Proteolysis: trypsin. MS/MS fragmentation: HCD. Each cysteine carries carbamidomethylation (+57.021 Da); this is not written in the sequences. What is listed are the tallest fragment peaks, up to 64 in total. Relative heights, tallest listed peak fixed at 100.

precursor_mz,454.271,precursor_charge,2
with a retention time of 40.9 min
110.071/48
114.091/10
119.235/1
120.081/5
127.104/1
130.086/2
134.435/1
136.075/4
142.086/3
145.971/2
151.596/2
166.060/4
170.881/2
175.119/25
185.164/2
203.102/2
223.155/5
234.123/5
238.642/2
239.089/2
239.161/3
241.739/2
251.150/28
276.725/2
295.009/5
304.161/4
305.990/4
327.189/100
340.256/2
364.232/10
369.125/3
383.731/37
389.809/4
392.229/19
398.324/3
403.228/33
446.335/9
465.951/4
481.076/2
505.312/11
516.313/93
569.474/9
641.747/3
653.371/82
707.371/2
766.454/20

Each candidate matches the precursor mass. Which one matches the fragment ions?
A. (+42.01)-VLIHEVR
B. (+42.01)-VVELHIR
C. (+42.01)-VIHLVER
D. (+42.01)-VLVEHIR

Best fit: C

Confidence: 99%
Peak labels: 175.119: y1, 304.161: y2, 403.228: y3, 516.313: y4, 653.371: y5, 327.189: y5^2, 766.454: y6, 383.731: y6^2, 142.086: b1, 392.229: b3, 505.312: b4, 114.091: a1, 364.232: a3, 223.155: internal IH-28, 251.150: internal IH, 110.071: H immonium